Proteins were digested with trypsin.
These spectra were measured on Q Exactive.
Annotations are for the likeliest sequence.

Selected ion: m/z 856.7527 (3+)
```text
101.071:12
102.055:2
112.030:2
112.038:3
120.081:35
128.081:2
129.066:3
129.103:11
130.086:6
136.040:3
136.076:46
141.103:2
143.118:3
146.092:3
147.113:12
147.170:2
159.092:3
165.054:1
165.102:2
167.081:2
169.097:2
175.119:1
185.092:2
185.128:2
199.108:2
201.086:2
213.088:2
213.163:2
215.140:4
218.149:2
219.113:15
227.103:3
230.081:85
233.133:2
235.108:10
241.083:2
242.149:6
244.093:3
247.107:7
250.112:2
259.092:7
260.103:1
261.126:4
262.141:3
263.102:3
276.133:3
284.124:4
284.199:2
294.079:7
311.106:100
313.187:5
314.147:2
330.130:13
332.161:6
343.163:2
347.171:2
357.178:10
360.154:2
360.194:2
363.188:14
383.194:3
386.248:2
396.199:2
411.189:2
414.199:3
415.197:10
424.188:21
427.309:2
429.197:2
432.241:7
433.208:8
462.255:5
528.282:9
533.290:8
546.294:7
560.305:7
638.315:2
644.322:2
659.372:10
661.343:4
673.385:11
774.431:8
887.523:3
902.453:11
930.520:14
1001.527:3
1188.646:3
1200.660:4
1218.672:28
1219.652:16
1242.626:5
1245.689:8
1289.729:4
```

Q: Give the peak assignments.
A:
147.113  y(1) +K
262.141  y(2) +D
363.188  y(3) +T
462.255  y(4) +V
533.290  y(5) +A
661.343  y(6) +Q
774.431  y(7) +I
930.520  y(9) +GV
638.315  y(12)²⁺ +C[+57.0215]NA
259.092  b(2) +EE
330.130  b(3) +A
429.197  b(4) +V
129.103  y(1)-H2O
130.086  y(1)-NH3
644.322  y(6)-NH3
241.083  b(2)-H2O
411.189  b(4)-H2O
102.055  a(1)
101.071  imm(Q)
120.081  imm(F)

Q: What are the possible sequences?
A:
  EEAVLAFQSGFNC[+57.0215]NAGVIQAVTDK (99%)

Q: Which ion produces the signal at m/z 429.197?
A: The annotation at m/z 429.197 is b(4), which stands for the first 4 residues (EEAV), charge 1+.

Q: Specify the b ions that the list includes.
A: b2, b3 and b4.